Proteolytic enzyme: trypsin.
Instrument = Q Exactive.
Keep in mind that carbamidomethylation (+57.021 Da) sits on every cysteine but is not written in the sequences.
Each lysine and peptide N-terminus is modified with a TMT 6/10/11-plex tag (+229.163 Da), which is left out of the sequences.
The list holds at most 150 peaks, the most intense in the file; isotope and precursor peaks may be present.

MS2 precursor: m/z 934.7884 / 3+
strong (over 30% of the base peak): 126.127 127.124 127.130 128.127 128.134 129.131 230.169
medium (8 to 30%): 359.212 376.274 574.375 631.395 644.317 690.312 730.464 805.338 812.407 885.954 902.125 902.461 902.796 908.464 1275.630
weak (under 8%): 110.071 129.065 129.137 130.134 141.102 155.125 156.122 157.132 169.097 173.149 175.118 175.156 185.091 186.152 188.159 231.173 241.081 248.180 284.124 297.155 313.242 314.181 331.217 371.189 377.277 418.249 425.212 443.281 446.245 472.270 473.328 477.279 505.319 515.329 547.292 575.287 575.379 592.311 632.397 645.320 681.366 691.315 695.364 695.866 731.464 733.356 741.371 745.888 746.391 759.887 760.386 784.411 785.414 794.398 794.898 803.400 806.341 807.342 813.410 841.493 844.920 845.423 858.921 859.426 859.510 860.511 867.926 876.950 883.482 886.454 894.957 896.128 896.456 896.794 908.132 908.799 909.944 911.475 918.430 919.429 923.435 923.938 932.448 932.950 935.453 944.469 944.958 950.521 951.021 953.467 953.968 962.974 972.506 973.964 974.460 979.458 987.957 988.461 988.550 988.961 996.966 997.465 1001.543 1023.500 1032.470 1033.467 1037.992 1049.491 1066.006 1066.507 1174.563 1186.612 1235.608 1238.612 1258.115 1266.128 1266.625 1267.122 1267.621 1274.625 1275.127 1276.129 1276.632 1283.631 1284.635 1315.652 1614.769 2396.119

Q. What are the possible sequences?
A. ESEDDLNKES(ph)EEEVGPTK
How sure: 0.99

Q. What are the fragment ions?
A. reporter ion at 126.127 | reporter ion at 127.124 | reporter ion at 127.130 | reporter ion at 128.127 | reporter ion at 128.134 | reporter ion at 129.131 | reporter ion at 129.137 | reporter ion at 130.134 | intact tag at 230.169 | intact tag isotope at 231.173 | a1 at 331.217 | b1 at 359.212 | y1 at 376.274 | y1 isotope at 377.277 | a2 at 418.249 | b2 at 446.245 | a3 at 547.292 | y3 at 574.375 | b3 at 575.287 | y3 isotope at 575.379 | y4 at 631.395 | y4 isotope at 632.397 | b4 at 690.312 | b4 isotope at 691.315 | b8++ at 695.364 | b8++ isotope at 695.866 | y5 at 730.464 | y5 isotope at 731.464 | b9++ at 759.887 | b9++ isotope at 760.386 | b10-H3PO4++ at 794.398 | b10-H3PO4++ isotope at 794.898 | b5 at 805.338 | b5 isotope at 806.341 | b5 2nd isotope at 807.342 | y6-H2O at 841.493 | b11-H3PO4++ at 858.921 | b11-H3PO4++ isotope at 859.426 | y6 at 859.510 | y6 isotope at 860.511 | y11-H2O++ at 876.950 | y11++ at 885.954 | y11++ isotope at 886.454 | prec-H3PO4+++ at 902.125 | prec-H3PO4+++ isotope at 902.461 | prec-H3PO4+++ 2nd isotope at 902.796 | b6 at 918.430 | b6 isotope at 919.429 | b12-H3PO4++ at 923.435 | b12-H3PO4++ isotope at 923.938 | y13-H3PO4++ at 950.521 | y13-H3PO4++ isotope at 951.021 | b13-H3PO4++ at 987.957 | b13-H3PO4++ isotope at 988.461 | y7 at 988.550 | b13-H3PO4++ 2nd isotope at 988.961 | b7 at 1032.470 | b7 isotope at 1033.467 | b15-H3PO4++ at 1066.006 | b15-H3PO4++ isotope at 1066.507 | y9-H3PO4 at 1186.612 | y10-H3PO4 at 1315.652